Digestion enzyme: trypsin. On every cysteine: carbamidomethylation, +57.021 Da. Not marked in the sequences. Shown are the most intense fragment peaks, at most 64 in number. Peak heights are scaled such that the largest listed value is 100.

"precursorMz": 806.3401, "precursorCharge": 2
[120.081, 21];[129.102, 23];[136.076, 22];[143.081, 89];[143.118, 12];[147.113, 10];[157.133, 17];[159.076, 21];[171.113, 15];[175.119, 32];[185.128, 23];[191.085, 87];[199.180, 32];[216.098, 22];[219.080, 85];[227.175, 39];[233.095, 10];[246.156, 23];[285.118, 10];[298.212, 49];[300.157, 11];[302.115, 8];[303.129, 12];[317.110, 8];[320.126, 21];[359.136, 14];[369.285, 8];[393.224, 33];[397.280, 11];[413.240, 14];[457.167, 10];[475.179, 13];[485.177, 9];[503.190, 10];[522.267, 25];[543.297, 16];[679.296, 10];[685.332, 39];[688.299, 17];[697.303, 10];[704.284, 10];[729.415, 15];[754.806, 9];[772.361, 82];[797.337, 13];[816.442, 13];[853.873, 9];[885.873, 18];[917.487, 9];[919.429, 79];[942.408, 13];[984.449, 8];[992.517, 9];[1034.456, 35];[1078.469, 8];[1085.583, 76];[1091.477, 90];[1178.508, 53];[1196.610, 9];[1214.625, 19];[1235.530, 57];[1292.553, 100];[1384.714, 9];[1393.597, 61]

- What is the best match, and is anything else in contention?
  {"SMTGGSGDFSYEFAR": "very strong, 99%"}

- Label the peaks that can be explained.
  y12 at 1292.55; y9 at 1091.48; a2 at 191.09; b2 at 219.08; y6 at 772.36; y7 at 919.43; y13 at 1393.60; y11 at 1235.53; y10 at 1178.51; y5 at 685.33; y8 at 1034.46; y3 at 393.22; y1 at 175.12; y4 at 522.27; y2 at 246.16; imm. Y at 136.08; internal TGG at 216.10; imm. F at 120.08; internal TG at 159.08; b3 at 320.13; y13-H2O(2+) at 688.30; b4-H2O at 359.14; precursor-H2O(2+) at 797.34; internal TGGS at 303.13; b6-H2O at 503.19; internal MT at 233.10; y13(2+) at 697.30; internal GSGD at 317.11; b3-H2O at 302.12